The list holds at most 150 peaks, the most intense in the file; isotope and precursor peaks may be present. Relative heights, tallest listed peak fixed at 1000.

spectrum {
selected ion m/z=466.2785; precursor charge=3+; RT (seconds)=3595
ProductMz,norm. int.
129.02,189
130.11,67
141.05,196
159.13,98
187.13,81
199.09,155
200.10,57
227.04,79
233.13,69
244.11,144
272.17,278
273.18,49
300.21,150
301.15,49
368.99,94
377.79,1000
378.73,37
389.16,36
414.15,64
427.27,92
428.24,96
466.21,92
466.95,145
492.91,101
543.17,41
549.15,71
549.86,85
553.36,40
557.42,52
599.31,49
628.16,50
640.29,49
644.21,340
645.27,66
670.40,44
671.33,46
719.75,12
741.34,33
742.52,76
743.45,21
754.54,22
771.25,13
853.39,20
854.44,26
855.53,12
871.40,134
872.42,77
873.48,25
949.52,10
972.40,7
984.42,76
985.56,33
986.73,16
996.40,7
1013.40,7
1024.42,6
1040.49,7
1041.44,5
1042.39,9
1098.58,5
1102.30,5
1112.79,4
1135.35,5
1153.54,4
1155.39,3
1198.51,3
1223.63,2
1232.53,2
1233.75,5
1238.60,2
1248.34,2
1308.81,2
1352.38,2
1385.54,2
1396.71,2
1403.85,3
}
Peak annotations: y2+ +PK at 244.11 | y4+ +LA at 428.24 | y5+ +D at 543.17 | y6+ +K at 671.33 | y7+ +A at 742.52 | y8+ +E at 871.40 | y9+ +I at 984.42 | y9++ at 492.91 | y10++ +I at 549.15 | b2+ +LW at 300.21 | b7+ at 854.44 | y1-H2O+ at 129.02 | y2-NH3+ at 227.04 | y8-H2O++ at 427.27 | a2+ or y5++ at 272.17 | W immonium at 159.13 | y7+ iso1 at 743.45 | b7+ iso1 at 855.53 | y8+ iso1 at 872.42 | y9+ iso1 at 985.56
Best match: LWIIEAKDLAPK
Estimated confidence: confident, 99%
Mods: none
Chemical formula: C67H109N15O17
Intensity explained: 36%
Protein's organism: Mus musculus
Stretches of unproven order: L1-W2, L9-A10, P11-K12

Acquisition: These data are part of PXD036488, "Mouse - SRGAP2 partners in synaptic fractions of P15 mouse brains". Sample from Mus musculus. Recorded for this sample: strain: Swiss; material: brain synaptic membrane fraction; time: postnatal day 15; extract: co-immunoprecipitation, on-bead tryptic digest. Enzyme: trypsin. Mass spectrometer: Orbitrap Fusion. Fragmentation method: HCD. Expect fragment mass errors of up to 0.5 m/z.